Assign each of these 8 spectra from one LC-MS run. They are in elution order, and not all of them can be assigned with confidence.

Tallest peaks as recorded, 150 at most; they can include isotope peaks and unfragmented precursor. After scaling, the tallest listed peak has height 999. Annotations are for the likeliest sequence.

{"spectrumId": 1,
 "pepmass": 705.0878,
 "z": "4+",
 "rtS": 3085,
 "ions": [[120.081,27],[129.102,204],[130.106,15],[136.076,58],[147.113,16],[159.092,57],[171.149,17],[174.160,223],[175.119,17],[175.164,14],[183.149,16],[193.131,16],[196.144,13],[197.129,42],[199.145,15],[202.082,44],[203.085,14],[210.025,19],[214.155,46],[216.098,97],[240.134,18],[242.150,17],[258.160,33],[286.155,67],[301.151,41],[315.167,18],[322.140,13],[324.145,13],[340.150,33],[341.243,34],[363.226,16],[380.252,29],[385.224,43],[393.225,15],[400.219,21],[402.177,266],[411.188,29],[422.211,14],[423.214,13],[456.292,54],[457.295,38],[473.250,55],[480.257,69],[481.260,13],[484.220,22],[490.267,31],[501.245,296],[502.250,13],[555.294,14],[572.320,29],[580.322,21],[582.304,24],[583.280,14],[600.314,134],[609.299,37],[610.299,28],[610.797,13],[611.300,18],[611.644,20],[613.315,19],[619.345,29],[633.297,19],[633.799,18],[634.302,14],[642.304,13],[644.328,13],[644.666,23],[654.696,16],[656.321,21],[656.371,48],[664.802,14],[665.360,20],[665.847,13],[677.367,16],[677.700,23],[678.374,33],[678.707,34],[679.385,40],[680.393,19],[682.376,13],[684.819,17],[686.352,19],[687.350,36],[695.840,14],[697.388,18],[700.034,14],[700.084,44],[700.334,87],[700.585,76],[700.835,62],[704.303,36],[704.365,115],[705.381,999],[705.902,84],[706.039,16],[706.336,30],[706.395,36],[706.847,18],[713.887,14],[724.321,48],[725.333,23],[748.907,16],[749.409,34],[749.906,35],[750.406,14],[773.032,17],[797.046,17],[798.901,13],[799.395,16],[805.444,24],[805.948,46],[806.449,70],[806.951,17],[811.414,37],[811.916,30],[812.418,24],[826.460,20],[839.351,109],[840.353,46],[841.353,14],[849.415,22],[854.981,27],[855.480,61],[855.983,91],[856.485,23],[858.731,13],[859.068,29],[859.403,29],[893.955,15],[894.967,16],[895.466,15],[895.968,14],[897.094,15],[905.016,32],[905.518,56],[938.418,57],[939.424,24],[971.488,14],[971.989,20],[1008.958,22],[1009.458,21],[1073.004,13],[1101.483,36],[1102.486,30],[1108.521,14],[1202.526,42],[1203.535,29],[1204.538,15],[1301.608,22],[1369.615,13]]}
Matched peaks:
175.119  y1 +R
393.225  y3 +AF
480.257  y4 +S
609.299  y5 +E
724.321  y6 +D
839.351  y7 +D
938.418  y8 +V
1101.483  y9 +Y
1202.526  y10 +T
1301.608  y11 +V
1008.958  y17(2+)
1073.004  y18(2+) +K
1108.521  y19(2+) +A
773.032  y20(3+) +T
858.731  y23(3+) +DAA
242.150  b2 +QL
400.219  b8(2+)
642.304  y11-H2O(2+)
340.150  b3-NH3
411.188  b4-NH3
1369.615  b13-NH3
684.819  b13-H2O(2+)
849.415  b16-NH3(2+)
214.155  a2
700.084  precursor-H2O(4+)
700.334  precursor-NH3(4+)
315.167  int(AKD)
120.081  imm(F)
136.076  imm(Y)
481.260  y4 iso1
610.299  y5 iso1
611.300  y5 iso2
700.585  precursor-NH3(4+) iso1
700.835  precursor-NH3(4+) iso2
840.353  y7 iso1
841.353  y7 iso2
859.068  y23(3+) iso1
859.403  y23(3+) iso2
939.424  y8 iso1
1009.458  y17(2+) iso1
1102.486  y9 iso1
1203.535  y10 iso1
1204.538  y10 iso2
Rank 1: QLDAATAKDEDVEKVTYVDDESAFR selected as M+2
Reliability: 0.98
Runners-up: n/a
Source protein: Transaldolase (TAL1, Q5A017)

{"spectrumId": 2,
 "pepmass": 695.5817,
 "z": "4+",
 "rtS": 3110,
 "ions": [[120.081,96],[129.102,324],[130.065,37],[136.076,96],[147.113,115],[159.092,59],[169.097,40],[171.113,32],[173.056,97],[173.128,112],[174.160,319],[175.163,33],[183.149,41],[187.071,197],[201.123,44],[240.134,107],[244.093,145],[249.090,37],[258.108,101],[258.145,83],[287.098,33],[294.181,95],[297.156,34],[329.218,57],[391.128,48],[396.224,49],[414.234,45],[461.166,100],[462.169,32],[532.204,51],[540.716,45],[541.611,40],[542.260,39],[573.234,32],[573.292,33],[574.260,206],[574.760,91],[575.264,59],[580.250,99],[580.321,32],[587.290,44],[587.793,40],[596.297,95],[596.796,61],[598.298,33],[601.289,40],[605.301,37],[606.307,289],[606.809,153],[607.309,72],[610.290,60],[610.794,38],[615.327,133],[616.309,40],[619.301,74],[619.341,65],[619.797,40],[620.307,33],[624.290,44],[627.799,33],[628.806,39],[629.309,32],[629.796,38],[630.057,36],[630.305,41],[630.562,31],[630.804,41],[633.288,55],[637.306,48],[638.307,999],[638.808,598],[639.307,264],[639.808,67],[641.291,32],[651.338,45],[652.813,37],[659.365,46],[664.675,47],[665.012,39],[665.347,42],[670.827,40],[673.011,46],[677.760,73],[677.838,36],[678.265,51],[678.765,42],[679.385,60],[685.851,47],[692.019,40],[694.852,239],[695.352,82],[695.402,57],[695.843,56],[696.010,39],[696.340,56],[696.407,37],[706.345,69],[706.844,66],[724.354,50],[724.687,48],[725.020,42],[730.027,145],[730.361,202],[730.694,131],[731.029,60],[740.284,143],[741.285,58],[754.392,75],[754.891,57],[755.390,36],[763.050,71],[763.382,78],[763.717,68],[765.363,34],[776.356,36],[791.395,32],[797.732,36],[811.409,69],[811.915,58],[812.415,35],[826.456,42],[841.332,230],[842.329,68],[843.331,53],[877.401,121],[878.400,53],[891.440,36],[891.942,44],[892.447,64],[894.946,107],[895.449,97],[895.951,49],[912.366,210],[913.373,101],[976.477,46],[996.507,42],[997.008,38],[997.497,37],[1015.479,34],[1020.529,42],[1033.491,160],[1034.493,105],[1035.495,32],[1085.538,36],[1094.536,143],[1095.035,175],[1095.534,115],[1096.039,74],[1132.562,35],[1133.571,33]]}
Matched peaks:
147.113  y1 +K
294.181  y2 +F
619.341  y5 +PVE
1020.529  y9
754.392  y13(2+)
894.946  y16(2+) +GSH
1094.536  y20(2+)
730.027  y20(3+)
763.050  y21(3+) +V
173.056  b2 +DG
244.093  b3 +A
391.128  b4 +M[Oxidation]
129.102  y1-H2O
1085.538  y20-H2O(2+)
573.234  b6-H2O
120.081  imm(F)
136.076  imm(Y)
730.361  y20(3+) iso1
730.694  y20(3+) iso2
731.029  y20(3+) iso3
754.891  y13(2+) iso1
755.390  y13(2+) iso2
763.382  y21(3+) iso1
763.717  y21(3+) iso2
895.449  y16(2+) iso1
895.951  y16(2+) iso2
1095.035  y20(2+) iso1
1095.534  y20(2+) iso2
1096.039  y20(2+) iso3
Rank 1: DGAM[Oxidation]TVN[Deamidated]GNLGSHPNYLASDKPVEFK selected as M+1
Reliability: 0.75
Runners-up: DGAM[Oxidation]TVNGN[Deamidated]LGSHPNYLASDKPVEFK selected as M+1 (confidence 0.15)
Source protein: Peroxisomal catalase (CAT1, O13289)

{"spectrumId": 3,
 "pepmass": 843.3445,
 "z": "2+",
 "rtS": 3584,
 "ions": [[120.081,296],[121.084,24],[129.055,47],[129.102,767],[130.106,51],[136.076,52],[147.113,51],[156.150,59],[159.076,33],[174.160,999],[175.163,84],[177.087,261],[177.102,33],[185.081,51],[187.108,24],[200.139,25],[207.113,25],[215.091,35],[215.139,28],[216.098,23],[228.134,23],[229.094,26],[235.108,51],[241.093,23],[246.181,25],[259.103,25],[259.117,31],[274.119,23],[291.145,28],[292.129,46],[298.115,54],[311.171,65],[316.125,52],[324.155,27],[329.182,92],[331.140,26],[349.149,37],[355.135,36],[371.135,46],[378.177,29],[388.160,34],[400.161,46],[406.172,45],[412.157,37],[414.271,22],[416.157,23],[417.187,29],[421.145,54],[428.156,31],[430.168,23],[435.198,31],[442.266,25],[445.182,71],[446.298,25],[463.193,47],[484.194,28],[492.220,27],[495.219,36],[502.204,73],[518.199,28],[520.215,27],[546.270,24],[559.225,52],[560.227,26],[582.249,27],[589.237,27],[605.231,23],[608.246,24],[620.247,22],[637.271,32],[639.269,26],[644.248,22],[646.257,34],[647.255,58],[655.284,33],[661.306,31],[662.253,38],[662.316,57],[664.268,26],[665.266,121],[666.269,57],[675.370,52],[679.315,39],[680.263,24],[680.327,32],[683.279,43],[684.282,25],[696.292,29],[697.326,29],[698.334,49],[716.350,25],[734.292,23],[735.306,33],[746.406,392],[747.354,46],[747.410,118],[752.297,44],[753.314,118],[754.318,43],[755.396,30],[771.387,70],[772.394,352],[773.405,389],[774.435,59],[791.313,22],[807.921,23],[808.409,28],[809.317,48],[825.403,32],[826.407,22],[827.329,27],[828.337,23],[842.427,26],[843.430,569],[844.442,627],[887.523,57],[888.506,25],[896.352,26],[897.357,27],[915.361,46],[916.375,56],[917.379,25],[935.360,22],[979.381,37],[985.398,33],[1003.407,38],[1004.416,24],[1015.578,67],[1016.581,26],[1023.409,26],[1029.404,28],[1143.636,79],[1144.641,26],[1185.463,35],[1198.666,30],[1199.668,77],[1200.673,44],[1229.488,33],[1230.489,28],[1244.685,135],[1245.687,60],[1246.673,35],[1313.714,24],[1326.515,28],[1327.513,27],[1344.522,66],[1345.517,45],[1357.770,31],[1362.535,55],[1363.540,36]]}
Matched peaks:
177.087  y2 +SA
324.155  y3 +F
495.219  y6 +GGG
582.249  y7 +S
639.269  y8 +G
696.292  y9 +G
753.314  y10 +G
916.375  y11 +Y
1003.407  y12 +S
229.094  b4
316.125  b5 +S
463.193  b6 +F
520.215  b7 +G
683.279  b8 +Y
1362.535  b17
159.076  y2-H2O
735.306  y10-H2O
985.398  y12-H2O
298.115  b5-H2O
445.182  b6-H2O
502.204  b7-H2O
665.266  b8-H2O
752.297  b9-H2O
915.361  b10-H2O
1029.404  b12-H2O
1344.522  b17-H2O
435.198  a6
492.220  a7
655.284  a8
259.103  int(GGGS)
274.119  int(GSF-H2O)
292.129  int(GSF)
349.149  int(GGSF)
120.081  imm(F)
136.076  imm(Y)
121.084  imm(F) iso1
666.269  b8-H2O iso1
684.282  b8 iso1
754.318  y10 iso1
917.379  y11 iso1
1004.416  y12 iso1
1345.517  b17-H2O iso1
1363.540  b17 iso1
Rank 1: GGGGSFGYSYGGGSGGGFSA
Reliability: 0.99
Runners-up: n/a
Source protein: Keratin, type I cytoskeletal 9 (KRT9, P35527)

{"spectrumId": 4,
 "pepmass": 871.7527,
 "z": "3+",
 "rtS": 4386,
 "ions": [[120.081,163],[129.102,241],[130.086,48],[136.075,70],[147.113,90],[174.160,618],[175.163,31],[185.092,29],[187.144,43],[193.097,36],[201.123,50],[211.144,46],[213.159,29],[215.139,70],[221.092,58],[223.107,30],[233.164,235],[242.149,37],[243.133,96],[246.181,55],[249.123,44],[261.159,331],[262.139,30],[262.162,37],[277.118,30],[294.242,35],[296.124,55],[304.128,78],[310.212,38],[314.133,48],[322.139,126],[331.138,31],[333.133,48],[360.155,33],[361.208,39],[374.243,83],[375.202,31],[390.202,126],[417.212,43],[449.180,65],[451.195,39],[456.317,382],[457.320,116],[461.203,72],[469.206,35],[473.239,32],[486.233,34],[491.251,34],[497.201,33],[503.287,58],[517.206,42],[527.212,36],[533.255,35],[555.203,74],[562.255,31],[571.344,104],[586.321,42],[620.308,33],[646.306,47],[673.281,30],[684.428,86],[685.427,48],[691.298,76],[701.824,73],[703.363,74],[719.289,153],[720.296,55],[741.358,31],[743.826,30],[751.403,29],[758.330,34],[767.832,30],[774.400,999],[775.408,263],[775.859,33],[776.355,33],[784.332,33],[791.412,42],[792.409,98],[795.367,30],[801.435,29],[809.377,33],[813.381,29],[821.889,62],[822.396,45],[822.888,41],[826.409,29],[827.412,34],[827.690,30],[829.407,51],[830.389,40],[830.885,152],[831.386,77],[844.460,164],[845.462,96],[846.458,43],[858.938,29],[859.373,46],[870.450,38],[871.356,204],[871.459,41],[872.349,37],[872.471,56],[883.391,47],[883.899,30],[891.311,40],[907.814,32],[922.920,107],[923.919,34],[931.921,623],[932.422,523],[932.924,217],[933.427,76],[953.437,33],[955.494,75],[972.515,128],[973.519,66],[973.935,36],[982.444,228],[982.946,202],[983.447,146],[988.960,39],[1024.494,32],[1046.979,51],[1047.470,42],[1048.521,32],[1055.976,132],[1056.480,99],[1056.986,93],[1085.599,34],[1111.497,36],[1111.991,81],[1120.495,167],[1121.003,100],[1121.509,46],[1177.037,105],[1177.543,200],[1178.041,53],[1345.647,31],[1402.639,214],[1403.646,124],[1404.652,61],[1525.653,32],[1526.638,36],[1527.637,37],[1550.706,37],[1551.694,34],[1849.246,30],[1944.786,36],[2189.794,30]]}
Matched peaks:
147.113  y1 +K
262.139  y2 +D
361.208  y3 +V
533.255  y5 +GD
1402.639  y13
701.824  y13(2+)
883.391  y16(2+) +SEF
931.921  y17(2+) +P
982.444  y18(2+) +T
1055.976  y19(2+) +F
1120.495  y20(2+) +E
1177.037  y21(2+) +L
261.159  b2 +LF
374.243  b3 +L
503.287  b4 +E
751.403  b6 +FT
129.102  y1-H2O
130.086  y1-NH3
922.920  y17-H2O(2+)
973.935  y18-NH3(2+)
1046.979  y19-H2O(2+)
1111.497  y20-H2O(2+)
1111.991  y20-NH3(2+)
233.164  a2
296.124  int(PSE-H2O)
314.133  int(PSE)
390.202  int(FLE)
461.203  int(PSEF)
473.239  int(EFPV)
491.251  int(LEFT)
120.081  imm(F)
262.162  b2 iso1
883.899  y16(2+) iso1
932.422  y17(2+) iso1
932.924  y17(2+) iso2
933.427  y17(2+) iso3
982.946  y18(2+) iso1
983.447  y18(2+) iso2
1056.480  y19(2+) iso1
1056.986  y19(2+) iso2
1121.003  y20(2+) iso1
1121.509  y20(2+) iso2
1177.543  y21(2+) iso1
1178.041  y21(2+) iso2
1403.646  y13 iso1
1404.652  y13 iso2
Rank 1: LFLEFTPSEFPVDETGRDGDVDK
Reliability: 0.90
Runners-up: n/a
Source protein: Secreted aspartic protease 5 (SAP5, P43094)

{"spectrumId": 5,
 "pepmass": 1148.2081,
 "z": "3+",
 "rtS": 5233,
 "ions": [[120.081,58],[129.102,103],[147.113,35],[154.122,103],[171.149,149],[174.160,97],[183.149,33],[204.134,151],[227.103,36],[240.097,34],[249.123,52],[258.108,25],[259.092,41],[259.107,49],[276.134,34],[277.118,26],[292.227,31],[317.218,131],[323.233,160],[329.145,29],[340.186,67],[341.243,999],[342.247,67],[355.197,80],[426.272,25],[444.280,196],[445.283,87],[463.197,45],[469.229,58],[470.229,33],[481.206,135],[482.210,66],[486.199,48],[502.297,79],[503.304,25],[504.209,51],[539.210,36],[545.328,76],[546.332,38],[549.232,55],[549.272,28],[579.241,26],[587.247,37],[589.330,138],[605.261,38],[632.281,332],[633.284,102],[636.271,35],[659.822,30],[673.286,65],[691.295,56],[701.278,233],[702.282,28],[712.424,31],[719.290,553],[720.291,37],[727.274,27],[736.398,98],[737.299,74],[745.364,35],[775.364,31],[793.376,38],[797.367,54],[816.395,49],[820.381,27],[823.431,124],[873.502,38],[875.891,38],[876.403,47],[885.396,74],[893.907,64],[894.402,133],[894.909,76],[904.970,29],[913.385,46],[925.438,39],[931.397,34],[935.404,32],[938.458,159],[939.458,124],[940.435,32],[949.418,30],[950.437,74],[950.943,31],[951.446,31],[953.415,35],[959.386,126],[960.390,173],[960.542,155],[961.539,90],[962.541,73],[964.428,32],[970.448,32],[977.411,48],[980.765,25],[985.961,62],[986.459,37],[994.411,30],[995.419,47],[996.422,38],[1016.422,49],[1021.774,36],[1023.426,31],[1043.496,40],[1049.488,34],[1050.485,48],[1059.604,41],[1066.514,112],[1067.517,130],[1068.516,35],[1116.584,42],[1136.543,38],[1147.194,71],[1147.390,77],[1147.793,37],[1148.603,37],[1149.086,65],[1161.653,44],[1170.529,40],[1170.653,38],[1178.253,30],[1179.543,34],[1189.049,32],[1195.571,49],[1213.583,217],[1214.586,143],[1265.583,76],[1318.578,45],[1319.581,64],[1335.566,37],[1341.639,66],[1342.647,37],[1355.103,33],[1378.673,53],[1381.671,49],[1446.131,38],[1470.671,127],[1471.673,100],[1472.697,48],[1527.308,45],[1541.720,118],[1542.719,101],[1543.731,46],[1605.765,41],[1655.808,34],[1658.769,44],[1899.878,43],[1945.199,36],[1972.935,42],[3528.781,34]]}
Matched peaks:
147.113  y1 +K
204.134  y2 +G
317.218  y3 +L
502.297  y5 +GQ
589.330  y6 +S
736.398  y7 +F
823.431  y8 +S
938.458  y9 +D
1066.514  y10 +Q
1213.583  y11 +F
1341.639  y12 +Q
1470.671  y13 +E
1541.720  y14 +A
277.118  b2 +EF
876.403  b8
1318.578  b12
893.907  b16(2+)
1899.878  b17 +L
950.437  b17(2+)
985.961  b18(2+) +A
1050.485  b19(2+) +E
129.102  y1-H2O
1049.488  y10-NH3
1195.571  y11-H2O
259.107  b2-H2O
504.209  b5-H2O
820.381  b15-H2O(2+)
885.396  b16-NH3(2+)
1179.543  b21-NH3(2+)
249.123  a2
329.145  int(AEQ)
340.186  int(PLE)
355.197  int(PEK)
469.229  int(PLEE)
120.081  imm(F)
470.229  int(PLEE) iso1
503.304  y5 iso1
894.402  b16(2+) iso1
894.909  b16(2+) iso2
939.458  y9 iso1
950.943  b17(2+) iso1
951.446  b17(2+) iso2
986.459  b18(2+) iso1
1067.517  y10 iso1
1068.516  y10 iso2
1214.586  y11 iso1
1319.581  b12 iso1
1342.647  y12 iso1
1471.673  y13 iso1
1542.719  y14 iso1
1543.731  y14 iso2
Rank 1: EFGSTPEKPEDTPLEELAEQFQDSFSGQLGK selected as M+2
Reliability: 0.99
Runners-up: n/a

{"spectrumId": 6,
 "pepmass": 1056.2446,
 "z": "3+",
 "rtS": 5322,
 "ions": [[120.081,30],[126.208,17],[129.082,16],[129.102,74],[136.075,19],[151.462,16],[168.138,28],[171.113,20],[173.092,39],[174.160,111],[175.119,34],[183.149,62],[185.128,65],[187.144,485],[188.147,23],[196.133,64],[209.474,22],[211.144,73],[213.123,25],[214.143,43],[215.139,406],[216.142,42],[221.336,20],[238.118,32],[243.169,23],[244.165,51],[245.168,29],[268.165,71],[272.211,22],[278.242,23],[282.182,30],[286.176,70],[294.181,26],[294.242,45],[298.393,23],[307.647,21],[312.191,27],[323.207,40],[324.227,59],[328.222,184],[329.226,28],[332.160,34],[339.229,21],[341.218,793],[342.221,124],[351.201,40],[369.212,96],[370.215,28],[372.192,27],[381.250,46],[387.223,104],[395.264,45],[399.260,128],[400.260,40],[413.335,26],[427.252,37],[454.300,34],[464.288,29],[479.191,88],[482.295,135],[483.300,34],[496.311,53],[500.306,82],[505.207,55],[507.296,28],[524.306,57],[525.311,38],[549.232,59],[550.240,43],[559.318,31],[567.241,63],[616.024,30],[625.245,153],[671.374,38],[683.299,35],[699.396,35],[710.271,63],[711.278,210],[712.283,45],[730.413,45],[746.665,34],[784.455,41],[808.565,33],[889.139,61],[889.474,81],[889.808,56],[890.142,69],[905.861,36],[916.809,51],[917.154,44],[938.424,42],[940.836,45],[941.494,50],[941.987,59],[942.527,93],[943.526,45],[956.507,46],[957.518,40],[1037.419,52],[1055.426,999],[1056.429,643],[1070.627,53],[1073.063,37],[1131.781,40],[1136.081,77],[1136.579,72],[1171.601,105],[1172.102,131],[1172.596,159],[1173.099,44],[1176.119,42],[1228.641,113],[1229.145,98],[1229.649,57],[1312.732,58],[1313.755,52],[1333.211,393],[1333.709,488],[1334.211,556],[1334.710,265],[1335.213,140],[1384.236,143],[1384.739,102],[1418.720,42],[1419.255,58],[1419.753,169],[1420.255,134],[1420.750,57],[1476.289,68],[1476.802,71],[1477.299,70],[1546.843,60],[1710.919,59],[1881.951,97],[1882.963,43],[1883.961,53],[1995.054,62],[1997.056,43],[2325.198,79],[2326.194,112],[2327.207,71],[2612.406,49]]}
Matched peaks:
244.165  y2 +PK
341.218  y3 +P
171.113  y3(2+)
942.527  y8
1070.627  y9 +K
730.413  y12(2+) +FIE
1546.843  y13 +S
1881.951  y16 +GDY
941.494  y16(2+)
1995.054  y17 +L
1136.081  y19(2+) +EF
1171.601  y20(2+) +A
1333.211  y23(2+) +PIL
1419.255  y25(2+) +AT
215.139  b2 +TI
328.222  b3 +I
399.260  b4 +A
500.306  b5 +T
129.102  y1-H2O
323.207  y3-H2O
381.250  b4-H2O
482.295  b5-H2O
187.144  a2
173.092  int(AT)
183.149  int(PI-CO)
185.128  int(IA)
211.144  int(PI)
268.165  int(IAT-H2O)
286.176  int(IAT)
294.181  int(VPP)
312.191  int(TPI)
324.227  int(PIL)
395.264  int(PILA)
427.252  int(ILAE)
524.306  int(PILAE)
671.374  int(PILAEF)
120.081  imm(F)
136.075  imm(Y)
188.147  a2 iso1
216.142  b2 iso1
329.226  b3 iso1
342.221  y3 iso1
400.260  b4 iso1
483.300  b5-H2O iso1
525.311  int(PILAE) iso1
943.526  y8 iso1
1136.579  y19(2+) iso1
1172.102  y20(2+) iso1
1172.596  y20(2+) iso2
1173.099  y20(2+) iso3
1333.709  y23(2+) iso1
1334.211  y23(2+) iso2
1334.710  y23(2+) iso3
1419.753  y25(2+) iso1
1420.255  y25(2+) iso2
1420.750  y25(2+) iso3
1882.963  y16 iso1
1883.961  y16 iso2
Rank 1: TIIATPILAEFLGDYSFIEKPIEYVPPK selected as M+2
Reliability: 0.99
Runners-up: n/a
Source protein: Translation elongation factor EF1B gamma (CAM1, A0A1D8PKC3)

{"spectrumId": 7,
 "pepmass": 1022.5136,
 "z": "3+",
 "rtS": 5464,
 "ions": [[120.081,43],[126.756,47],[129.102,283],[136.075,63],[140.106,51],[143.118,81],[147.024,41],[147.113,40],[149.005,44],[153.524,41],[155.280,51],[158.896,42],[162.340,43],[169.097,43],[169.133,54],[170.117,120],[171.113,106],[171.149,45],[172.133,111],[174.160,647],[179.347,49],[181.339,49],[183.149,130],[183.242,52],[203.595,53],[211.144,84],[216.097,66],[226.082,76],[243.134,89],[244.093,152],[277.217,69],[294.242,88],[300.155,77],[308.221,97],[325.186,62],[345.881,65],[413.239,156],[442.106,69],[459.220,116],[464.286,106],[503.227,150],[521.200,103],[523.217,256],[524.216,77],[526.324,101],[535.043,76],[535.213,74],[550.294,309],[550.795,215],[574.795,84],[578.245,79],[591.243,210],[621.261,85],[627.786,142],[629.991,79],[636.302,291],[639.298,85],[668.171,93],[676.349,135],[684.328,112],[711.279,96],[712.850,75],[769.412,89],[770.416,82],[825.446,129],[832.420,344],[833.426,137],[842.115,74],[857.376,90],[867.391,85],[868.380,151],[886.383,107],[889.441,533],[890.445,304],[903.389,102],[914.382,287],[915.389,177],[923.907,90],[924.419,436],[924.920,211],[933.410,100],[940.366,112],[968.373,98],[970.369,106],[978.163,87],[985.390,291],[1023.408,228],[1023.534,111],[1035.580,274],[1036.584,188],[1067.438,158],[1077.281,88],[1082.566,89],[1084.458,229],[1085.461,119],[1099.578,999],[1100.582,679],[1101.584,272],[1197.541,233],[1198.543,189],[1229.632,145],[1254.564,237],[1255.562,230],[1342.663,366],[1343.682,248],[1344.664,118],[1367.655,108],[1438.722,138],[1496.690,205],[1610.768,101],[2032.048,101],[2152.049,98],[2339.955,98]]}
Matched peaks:
147.113  y1 +K
523.217  y4 +NM[Oxidation]D
636.302  y5 +L
832.420  y7 +PV
889.441  y8 +G
1099.578  y10 +PL
550.294  y10(2+)
1342.663  y12 +NE
521.200  b5
985.390  b9
1084.458  b10 +V
1197.541  b11 +I
1254.564  b12 +G
1367.655  b13 +I
1496.690  b14 +E
129.102  y1-H2O
459.220  y4-CH4SO
825.446  y8-CH4SO
1035.580  y10-CH4SO
1438.722  y13-NH3
1067.438  b10-NH3
300.155  int(GIE)
413.239  int(IGIE)
464.286  int(PLGPV)
136.075  imm(Y)
524.216  y4 iso1
550.795  y10(2+) iso1
833.426  y7 iso1
890.445  y8 iso1
1036.584  y10-CH4SO iso1
1085.461  b10 iso1
1100.582  y10 iso1
1101.584  y10 iso2
1198.543  b11 iso1
1255.562  b12 iso1
Rank 1: YGGNEYSDVVIGIELLNEPLGPVLNM[Oxidation]DK selected as M+1
Reliability: 0.99
Runners-up: n/a
Source protein: Glucan 1,3-beta-glucosidase (XOG1, P29717)

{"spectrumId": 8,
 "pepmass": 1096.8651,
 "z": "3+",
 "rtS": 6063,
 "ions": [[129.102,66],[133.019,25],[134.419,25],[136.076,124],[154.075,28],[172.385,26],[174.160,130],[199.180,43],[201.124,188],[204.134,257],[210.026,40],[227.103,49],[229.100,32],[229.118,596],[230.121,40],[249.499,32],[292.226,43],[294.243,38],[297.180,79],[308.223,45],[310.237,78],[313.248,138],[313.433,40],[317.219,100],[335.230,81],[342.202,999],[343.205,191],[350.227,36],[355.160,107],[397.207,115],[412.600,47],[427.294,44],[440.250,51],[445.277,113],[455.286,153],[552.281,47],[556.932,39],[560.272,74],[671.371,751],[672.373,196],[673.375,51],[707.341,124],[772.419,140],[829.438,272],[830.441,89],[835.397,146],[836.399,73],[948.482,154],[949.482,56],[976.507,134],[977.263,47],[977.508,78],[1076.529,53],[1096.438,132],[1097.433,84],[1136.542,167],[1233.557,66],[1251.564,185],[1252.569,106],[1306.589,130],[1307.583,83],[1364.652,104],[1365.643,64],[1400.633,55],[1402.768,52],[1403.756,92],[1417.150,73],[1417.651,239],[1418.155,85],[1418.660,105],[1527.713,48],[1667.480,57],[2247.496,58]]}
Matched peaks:
204.134  y2 +GK
317.219  y3 +I
445.277  y4 +Q
671.371  y6 +PE
772.419  y7 +T
829.438  y8 +G
976.507  y9 +F
1136.542  y10 +C[Carbamidomethyl]
1251.564  y11 +D
1364.652  y12 +L
1527.713  y13 +Y
1417.150  y24(2+)
229.118  b2 +DI
342.202  b3 +L
455.286  b4 +I
1402.768  b12
129.102  y1-H2O
1233.557  y11-H2O
201.124  a2
427.294  a4
227.103  int(PE)
355.160  int(PEQ)
397.207  int(PLGE)
552.281  int(YFQI)
560.272  int(PLGEY)
707.341  int(PLGEYF)
136.076  imm(Y)
230.121  b2 iso1
343.205  b3 iso1
672.373  y6 iso1
673.375  y6 iso2
830.441  y8 iso1
977.508  y9 iso1
1252.569  y11 iso1
1417.651  y24(2+) iso1
1418.155  y24(2+) iso2
1418.660  y24(2+) iso3
Rank 1: DILIPLGEYFQIQDDYLDC[Carbamidomethyl]FGTPEQIGK selected as M+1
Reliability: 0.98
Runners-up: n/a
Source protein: Farnesyl pyrophosphate synthase (ERG20, A0A1D8PH78)

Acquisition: Organism(s): Candida albicans. Sample details: strain: SC5314; material: biofilm-derived extracellular vesicles; medium: RPMI 1640 with HEPES; time: 48 h biofilm growth. Enzymatic digestion was performed using trypsin. Instrument for these spectra: Q Exactive HF.